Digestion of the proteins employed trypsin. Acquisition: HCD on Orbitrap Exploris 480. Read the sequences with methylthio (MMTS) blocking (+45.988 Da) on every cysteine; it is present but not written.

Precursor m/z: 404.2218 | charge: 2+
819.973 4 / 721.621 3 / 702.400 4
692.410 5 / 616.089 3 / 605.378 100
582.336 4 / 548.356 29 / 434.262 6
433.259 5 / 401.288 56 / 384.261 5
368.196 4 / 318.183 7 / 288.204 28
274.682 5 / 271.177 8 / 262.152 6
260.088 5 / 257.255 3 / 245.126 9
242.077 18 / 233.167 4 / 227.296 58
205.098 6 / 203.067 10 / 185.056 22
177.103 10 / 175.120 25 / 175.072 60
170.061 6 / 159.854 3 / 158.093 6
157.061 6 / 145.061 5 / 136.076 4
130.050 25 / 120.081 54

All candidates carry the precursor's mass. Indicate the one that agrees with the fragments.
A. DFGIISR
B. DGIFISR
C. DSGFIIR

Result: C, DSGFIIR. Match counts for b and y ions: 3 for A, 3 for B and 9 for C.

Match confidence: 0.99
Labelled peaks: y1+ (175.120), y2+ (288.204), y3+ (401.288), y4+ (548.356), y4++ (274.682), y5+ (605.378), y6+ (692.410), b2+ (203.067), b3+ (260.088), y1-NH3+ (158.093), y2-NH3+ (271.177), y3-NH3+ (384.261), b2-H2O+ (185.056), b3-H2O+ (242.077), a2+ (175.072), int(SG) (145.061), int(GF-CO) (177.103), int(GF) (205.098), int(GFI) (318.183), F immonium (120.081)